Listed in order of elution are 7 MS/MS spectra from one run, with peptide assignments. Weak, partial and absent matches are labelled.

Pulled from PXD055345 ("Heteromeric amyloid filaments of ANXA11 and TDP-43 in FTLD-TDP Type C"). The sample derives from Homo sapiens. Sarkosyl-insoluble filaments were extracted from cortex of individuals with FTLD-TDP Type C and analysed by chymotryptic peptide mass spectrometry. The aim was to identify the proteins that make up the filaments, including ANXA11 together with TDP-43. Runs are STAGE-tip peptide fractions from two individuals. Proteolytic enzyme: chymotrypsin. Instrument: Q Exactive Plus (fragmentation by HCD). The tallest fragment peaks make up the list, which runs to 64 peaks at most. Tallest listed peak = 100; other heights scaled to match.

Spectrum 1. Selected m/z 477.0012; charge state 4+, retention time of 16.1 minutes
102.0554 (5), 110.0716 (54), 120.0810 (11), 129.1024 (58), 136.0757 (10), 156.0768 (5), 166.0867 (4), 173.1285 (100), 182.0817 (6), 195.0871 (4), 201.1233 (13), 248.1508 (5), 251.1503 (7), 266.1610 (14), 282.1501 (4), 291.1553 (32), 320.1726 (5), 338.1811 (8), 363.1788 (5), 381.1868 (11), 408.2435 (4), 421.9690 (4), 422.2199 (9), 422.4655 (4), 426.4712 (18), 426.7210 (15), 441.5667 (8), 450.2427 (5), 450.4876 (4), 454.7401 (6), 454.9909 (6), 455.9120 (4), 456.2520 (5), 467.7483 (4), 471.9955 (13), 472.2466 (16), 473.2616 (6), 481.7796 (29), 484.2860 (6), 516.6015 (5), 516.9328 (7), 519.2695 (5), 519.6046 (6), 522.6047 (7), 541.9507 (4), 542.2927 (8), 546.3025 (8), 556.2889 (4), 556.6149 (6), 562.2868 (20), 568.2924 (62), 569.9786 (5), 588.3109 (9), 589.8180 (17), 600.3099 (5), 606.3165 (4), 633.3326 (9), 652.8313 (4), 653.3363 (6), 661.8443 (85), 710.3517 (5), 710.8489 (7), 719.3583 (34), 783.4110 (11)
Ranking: {"SLHKN[Deamidated]GSSEKREVRQF with an M+2 precursor": "90%"}
Elemental formula: C80H131N27O27
Calculated monoisotopic mass: 1901.9708 Da
Fragment ions: {"173.1285": "a2", "661.8443": "y11++", "568.2924": "y14+++", "110.0716": "H immonium", "719.3583": "y12++", "291.1553": "b5++", "481.7796": "y7++", "426.4712": "y14++++", "589.8180": "y9++", "472.2466": "precursor-NH3++++", "426.7210": "y14++++ isotope", "266.1610": "HK internal", "201.1233": "b2", "471.9955": "precursor-H2O++++", "381.1868": "HKN[Deamidated] internal", "120.0810": "F immonium", "783.4110": "y13++", "633.3326": "y10++", "338.1811": "b3", "546.3025": "y8++", "441.5667": "y11+++", "710.8489": "y12-NH3++", "251.1503": "LH internal", "522.6047": "y13+++", "473.2616": "y7-NH3++", "454.7401": "y15++++", "454.9909": "y15++++ isotope", "653.3363": "y11-NH3++", "450.2427": "y3", "363.1788": "b7++", "102.0554": "E immonium", "710.3517": "y12-H2O++", "320.1726": "b3-H2O", "652.8313": "y11-H2O++", "166.0867": "y1", "282.1501": "b5-H2O++"}

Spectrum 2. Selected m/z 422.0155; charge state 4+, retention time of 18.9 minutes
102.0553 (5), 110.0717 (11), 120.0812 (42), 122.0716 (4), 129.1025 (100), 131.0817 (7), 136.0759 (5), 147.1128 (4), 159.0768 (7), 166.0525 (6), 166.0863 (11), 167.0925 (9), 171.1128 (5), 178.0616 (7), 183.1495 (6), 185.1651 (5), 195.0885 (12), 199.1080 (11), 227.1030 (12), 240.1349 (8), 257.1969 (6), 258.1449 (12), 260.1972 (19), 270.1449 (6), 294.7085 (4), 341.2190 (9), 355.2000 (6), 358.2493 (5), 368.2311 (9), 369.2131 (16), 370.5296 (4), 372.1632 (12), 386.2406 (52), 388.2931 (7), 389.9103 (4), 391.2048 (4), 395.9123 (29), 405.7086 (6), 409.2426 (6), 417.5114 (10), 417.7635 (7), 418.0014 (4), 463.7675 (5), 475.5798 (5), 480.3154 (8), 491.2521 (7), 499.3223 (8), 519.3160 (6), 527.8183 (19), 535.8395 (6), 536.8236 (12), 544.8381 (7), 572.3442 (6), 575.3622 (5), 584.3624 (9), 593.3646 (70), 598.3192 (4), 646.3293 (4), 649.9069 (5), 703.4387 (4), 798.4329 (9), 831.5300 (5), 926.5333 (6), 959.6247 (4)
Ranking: {"KSAVIPEKKDTVKKL with an M+1 precursor": "99%"}
Elemental formula: C76H138N20O22
Calculated monoisotopic mass: 1683.0295 Da
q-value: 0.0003
Fragment ions: {"593.3646": "y10++", "386.2406": "b4", "395.9123": "y10+++", "260.1972": "y2", "369.2131": "b4-NH3", "227.1030": "PE internal", "258.1449": "EK internal", "199.1080": "b2-NH3", "417.5114": "precursor-NH3++++", "584.3624": "y10-H2O++", "368.2311": "b4-H2O", "240.1349": "EK-H2O internal", "480.3154": "y8++", "499.3223": "b5", "388.2931": "y3", "544.8381": "y9++", "159.0768": "SA internal", "131.0817": "SA-CO internal", "417.7635": "precursor-NH3++++ isotope", "519.3160": "y14+++", "257.1969": "KK internal", "270.1449": "b3-NH3", "355.2000": "PEK internal", "831.5300": "y7", "102.0553": "E immonium", "649.9069": "y11++", "171.1128": "AV internal", "703.4387": "y6", "959.6247": "y8", "294.7085": "y5++", "598.3192": "PEKKD internal"}

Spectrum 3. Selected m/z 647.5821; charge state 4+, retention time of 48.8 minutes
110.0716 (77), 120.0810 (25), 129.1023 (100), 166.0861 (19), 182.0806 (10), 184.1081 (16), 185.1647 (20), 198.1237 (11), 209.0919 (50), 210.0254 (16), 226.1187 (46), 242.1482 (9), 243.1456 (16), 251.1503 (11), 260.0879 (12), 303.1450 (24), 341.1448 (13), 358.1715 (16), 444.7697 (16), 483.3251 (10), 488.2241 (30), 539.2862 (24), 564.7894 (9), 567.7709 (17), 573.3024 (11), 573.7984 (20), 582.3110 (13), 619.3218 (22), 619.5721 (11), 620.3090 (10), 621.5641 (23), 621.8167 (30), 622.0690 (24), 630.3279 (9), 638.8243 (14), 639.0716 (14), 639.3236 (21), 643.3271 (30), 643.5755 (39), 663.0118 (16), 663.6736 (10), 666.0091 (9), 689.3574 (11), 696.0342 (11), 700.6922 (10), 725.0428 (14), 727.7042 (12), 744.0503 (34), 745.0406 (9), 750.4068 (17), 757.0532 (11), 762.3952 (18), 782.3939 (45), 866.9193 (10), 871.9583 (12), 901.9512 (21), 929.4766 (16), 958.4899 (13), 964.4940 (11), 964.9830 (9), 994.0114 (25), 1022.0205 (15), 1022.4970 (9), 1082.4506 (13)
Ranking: {"NKDGSVAIASKPREVREFN[Deamidated]GQHF": "90%"}
Elemental formula: C112H175N35O36
Calculated monoisotopic mass: 2586.2939 Da
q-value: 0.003
Fragment ions: {"110.0716": "H immonium", "226.1187": "b2-NH3", "782.3939": "y21+++", "643.5755": "precursor-NH3++++ isotope", "744.0503": "y20+++", "643.3271": "precursor-NH3++++", "488.2241": "y4", "994.0114": "y17++", "120.0810": "F immonium", "303.1450": "y2", "639.3236": "y16+++", "901.9512": "y15++", "166.0861": "y1", "762.3952": "b21+++", "567.7709": "y9++", "243.1456": "b2", "663.0118": "y17+++", "358.1715": "b3", "725.0428": "y19+++", "341.1448": "b3-NH3", "958.4899": "y16++", "260.0879": "DGS internal", "696.0342": "y18+++", "700.6922": "b19+++"}

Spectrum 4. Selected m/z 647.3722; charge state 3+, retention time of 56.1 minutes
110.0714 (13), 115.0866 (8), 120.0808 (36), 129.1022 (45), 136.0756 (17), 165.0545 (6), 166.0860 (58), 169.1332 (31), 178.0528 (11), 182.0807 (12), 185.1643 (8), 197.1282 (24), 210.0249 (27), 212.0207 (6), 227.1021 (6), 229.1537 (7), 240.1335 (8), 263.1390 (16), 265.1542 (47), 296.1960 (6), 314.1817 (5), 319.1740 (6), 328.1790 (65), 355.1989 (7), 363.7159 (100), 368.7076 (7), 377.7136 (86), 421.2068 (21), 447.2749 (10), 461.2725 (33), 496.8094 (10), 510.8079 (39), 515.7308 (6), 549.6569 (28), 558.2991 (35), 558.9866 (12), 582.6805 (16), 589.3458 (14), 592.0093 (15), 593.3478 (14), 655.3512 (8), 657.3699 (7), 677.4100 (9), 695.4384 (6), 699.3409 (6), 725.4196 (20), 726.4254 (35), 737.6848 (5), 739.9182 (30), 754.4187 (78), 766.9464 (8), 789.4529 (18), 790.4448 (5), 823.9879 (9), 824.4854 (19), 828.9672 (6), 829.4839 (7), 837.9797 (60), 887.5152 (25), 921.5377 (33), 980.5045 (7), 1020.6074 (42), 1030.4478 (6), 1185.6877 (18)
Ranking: {"KRGSEPVPEKKLEPVVF with an M+1 precursor": "90%"}
Elemental formula: C89H147N23O25
Calculated monoisotopic mass: 1938.0938 Da
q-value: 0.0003
Fragment ions: {"377.7136": "b7++", "754.4187": "b7", "328.1790": "b6++", "837.9797": "b15++", "166.0860": "y1", "265.1542": "y2", "120.0808": "F immonium", "558.2991": "b5", "726.4254": "a7", "461.2725": "y4", "169.1332": "PV-CO internal", "739.9182": "b13++", "887.5152": "b16++", "197.1282": "PV internal", "725.4196": "PEKKLE internal", "1185.6877": "y10", "593.3478": "y10++", "655.3512": "b6", "355.1989": "PEK internal", "368.7076": "b7-H2O++", "828.9672": "b15-H2O++", "296.1960": "PVV internal", "227.1021": "EP internal", "319.1740": "b6-H2O++", "790.4448": "y14-H2O++"}

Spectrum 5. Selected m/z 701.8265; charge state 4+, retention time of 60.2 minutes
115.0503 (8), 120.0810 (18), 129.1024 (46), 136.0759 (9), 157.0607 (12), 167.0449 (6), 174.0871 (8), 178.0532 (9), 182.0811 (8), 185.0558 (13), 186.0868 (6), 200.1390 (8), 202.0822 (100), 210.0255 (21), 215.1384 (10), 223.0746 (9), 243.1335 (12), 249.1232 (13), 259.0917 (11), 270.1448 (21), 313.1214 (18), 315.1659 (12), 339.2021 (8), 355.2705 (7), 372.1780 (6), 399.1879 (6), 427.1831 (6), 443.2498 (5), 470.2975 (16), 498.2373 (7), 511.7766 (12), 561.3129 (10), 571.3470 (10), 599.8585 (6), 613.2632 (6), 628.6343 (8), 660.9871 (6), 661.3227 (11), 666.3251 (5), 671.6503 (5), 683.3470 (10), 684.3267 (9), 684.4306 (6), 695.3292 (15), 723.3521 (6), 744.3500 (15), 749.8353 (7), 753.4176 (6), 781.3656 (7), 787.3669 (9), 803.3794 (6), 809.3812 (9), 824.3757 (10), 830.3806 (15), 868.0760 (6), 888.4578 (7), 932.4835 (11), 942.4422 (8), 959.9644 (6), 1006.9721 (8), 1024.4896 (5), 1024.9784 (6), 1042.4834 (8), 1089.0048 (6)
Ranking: {"SNIEEFAEGSKINASKNQQDDGKM[Oxidation]F with an M+1 precursor": "90%"}
Elemental formula: C117H183N33O45S
Calculated monoisotopic mass: 2802.2767 Da
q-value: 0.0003
Fragment ions: {"202.0822": "b2", "313.1214": "y2", "120.0810": "F immonium", "695.3292": "y19+++", "744.3500": "y20+++", "830.3806": "y22+++", "185.0558": "b2-NH3", "249.1232": "y2-CH4SO", "243.1335": "IE internal", "315.1659": "b3", "259.0917": "EE internal", "215.1384": "IE-CO internal", "787.3669": "y21+++", "942.4422": "y17++", "1042.4834": "y19++", "174.0871": "a2", "1006.9721": "y18++", "628.6343": "y17+++", "498.2373": "y4", "749.8353": "y13++", "372.1780": "IEE internal", "427.1831": "b4-NH3", "186.0868": "NA internal", "868.0760": "y23+++", "613.2632": "y5", "671.6503": "y18+++"}

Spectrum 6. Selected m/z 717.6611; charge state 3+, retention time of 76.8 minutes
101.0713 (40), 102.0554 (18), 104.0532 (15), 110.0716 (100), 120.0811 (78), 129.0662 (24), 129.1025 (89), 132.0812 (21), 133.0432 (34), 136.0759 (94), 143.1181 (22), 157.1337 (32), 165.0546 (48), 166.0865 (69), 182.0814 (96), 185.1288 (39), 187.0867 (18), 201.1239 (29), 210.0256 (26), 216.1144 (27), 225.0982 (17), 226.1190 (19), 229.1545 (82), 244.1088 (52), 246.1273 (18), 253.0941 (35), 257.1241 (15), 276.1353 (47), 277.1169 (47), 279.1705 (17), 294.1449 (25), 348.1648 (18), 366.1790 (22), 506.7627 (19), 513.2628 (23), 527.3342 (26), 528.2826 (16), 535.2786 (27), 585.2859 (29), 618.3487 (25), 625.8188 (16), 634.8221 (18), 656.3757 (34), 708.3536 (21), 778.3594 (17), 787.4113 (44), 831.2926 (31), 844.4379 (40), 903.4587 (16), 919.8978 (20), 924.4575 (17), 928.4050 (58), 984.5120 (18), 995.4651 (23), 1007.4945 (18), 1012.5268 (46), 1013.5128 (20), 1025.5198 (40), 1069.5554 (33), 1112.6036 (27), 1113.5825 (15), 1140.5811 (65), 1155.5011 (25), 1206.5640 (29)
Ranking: {"HSLMDRALTPQC[Carbamidomethyl]GSGEDLY with an M+1 precursor": "90%"}
Elemental formula: C89H140N26O32S2
Calculated monoisotopic mass: 2148.9568 Da
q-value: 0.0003
Fragment ions: {"110.0716": "H immonium", "182.0814": "y1", "136.0759": "Y immonium", "928.4050": "b17++", "1025.5198": "b9", "101.0713": "Q immonium", "133.0432": "C(cam) immonium", "513.2628": "b9++", "919.8978": "b17-NH3++", "102.0554": "E immonium", "225.0982": "b2", "625.8188": "b11++", "104.0532": "M immonium"}

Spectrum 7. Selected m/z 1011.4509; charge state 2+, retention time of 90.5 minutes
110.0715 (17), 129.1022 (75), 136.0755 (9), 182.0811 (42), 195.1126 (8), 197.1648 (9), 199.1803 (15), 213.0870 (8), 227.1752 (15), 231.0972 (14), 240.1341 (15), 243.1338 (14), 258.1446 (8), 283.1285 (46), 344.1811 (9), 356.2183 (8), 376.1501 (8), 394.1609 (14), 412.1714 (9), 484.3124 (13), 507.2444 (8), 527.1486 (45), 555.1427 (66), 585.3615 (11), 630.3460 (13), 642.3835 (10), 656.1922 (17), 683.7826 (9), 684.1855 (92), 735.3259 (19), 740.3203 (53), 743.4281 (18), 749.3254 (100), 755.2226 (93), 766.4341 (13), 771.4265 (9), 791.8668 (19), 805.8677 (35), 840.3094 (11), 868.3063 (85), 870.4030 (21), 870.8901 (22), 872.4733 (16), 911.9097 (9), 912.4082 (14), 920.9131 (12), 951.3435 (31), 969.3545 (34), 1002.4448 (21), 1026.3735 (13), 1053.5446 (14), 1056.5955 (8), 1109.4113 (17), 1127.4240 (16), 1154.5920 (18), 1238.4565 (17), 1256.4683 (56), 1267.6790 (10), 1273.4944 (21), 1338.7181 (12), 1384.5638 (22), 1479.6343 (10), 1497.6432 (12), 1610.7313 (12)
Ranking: {"C[Pyro-carbamidomethyl]GC[Carbamidomethyl]GHEALTGTEKLIETY": "70%", "something unlisted": "30%"}
Fragment ions: {"749.3254": "b14++", "755.2226": "b7", "684.1855": "b6", "868.3063": "b8", "555.1427": "b5", "1256.4683": "b12", "740.3203": "b14-H2O++", "283.1285": "y2", "527.1486": "a5", "182.0811": "y1", "805.8677": "b15++", "969.3545": "b9", "951.3435": "b9-H2O", "1384.5638": "b13", "1002.4448": "precursor-H2O++", "1154.5920": "y10", "1109.4113": "b11-H2O", "110.0715": "H immonium", "1238.4565": "b12-H2O", "656.1922": "a6", "1127.4240": "b11", "199.1803": "LI-CO internal", "240.1341": "EK-H2O internal", "227.1752": "LI internal", "394.1609": "y3-H2O", "243.1338": "IE internal", "231.0972": "TE internal", "912.4082": "b17-NH3++", "1053.5446": "y9", "484.3124": "EKLI internal", "1026.3735": "b10", "766.4341": "y6", "1610.7313": "b15", "1497.6432": "b14", "1338.7181": "y12", "920.9131": "b17++", "840.3094": "a8", "1267.6790": "y11", "1479.6343": "b14-H2O", "412.1714": "y3", "911.9097": "b17-H2O++", "344.1811": "IET internal", "136.0755": "Y immonium", "683.7826": "b13-H2O++", "356.2183": "LIE internal", "213.0870": "TE-H2O internal", "258.1446": "EK internal", "507.2444": "y4-H2O"}